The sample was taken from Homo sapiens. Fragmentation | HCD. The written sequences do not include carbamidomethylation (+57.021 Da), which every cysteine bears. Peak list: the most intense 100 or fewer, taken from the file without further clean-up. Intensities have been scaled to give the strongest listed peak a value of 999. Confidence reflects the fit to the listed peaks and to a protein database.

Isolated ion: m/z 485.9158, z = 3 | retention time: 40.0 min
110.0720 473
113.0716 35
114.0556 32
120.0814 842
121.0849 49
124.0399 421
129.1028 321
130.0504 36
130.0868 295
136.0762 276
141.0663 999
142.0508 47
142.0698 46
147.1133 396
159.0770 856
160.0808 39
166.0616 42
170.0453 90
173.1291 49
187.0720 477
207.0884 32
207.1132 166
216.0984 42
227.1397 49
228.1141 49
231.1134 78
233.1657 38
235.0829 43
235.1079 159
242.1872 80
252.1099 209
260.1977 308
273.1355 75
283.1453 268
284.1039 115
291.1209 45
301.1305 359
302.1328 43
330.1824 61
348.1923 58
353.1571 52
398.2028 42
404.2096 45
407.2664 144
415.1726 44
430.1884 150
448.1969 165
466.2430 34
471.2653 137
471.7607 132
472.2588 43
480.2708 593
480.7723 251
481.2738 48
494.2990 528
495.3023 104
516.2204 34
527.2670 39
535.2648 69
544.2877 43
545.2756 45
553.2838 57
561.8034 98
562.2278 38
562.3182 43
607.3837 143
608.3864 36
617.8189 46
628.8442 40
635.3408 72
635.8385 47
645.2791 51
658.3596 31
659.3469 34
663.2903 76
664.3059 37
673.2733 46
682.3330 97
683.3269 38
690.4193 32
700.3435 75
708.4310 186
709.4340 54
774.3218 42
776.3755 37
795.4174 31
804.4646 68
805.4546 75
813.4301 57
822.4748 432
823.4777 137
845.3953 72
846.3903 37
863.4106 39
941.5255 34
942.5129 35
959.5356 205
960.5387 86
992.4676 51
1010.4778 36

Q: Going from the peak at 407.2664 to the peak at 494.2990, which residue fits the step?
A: A residue mass of 87.0320, that of serine (S), matches the observed gap of 87.0326.

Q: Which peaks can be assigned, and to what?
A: 147.1133 y1, 260.1977 y2, 407.2664 y3, 494.2990 y4, 607.3837 y5, 708.4310 y6, 822.4748 y7, 959.5356 y8, 480.2708 y8^2+, 561.8034 y9^2+, 635.3408 y10^2+, 187.0720 b2, 129.1028 y1-H2O, 130.0868 y1-NH3, 242.1872 y2-H2O, 690.4193 y6-H2O, 804.4646 y7-H2O, 805.4546 y7-NH3, 941.5255 y8-H2O, 942.5129 y8-NH3, 471.2653 y8-H2O^2+, 471.7607 y8-NH3^2+, 553.2838 y9-NH3^2+, 159.0770 a2, 207.1132 SF-CO internal, 216.0984 NT internal, 235.1079 SF internal, 252.1099 HN internal, 273.1355 YH-CO internal, 301.1305 YH internal, 330.1824 LSF-H2O internal, 348.1923 LSF internal, 353.1571 HNT internal, 415.1726 YHN internal, 448.1969 FYH internal, 466.2430 HNTL internal, 516.2204 YHNT internal, 110.0720 immonium H, 120.0814 immonium F, 136.0762 immonium Y, 121.0849 immonium F isotope, 160.0808 a2 isotope, 302.1328 YH internal isotope, 472.2588 y8-NH3^2+ isotope, 480.7723 y8^2+ isotope, 481.2738 y8^2+ 2nd isotope, 495.3023 y4 isotope, 608.3864 y5 isotope, 635.8385 y10^2+ isotope, 709.4340 y6 isotope, 823.4777 y7 isotope, 960.5387 y8 isotope

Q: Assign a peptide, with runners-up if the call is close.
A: GEFYHNTLSFLK
Conf.: confident, 99%
Runners-up: nothing close

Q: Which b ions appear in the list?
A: b2.

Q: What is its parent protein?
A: Tyrosine aminotransferase (TAT, P17735), residues 336 to 347.

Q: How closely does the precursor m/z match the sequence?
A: The error is +4.2 ppm, given a calculated m/z of 485.9137.

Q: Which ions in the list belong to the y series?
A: y1, y2, y3, y4, y5, y6, y7, y8, y9 and y10.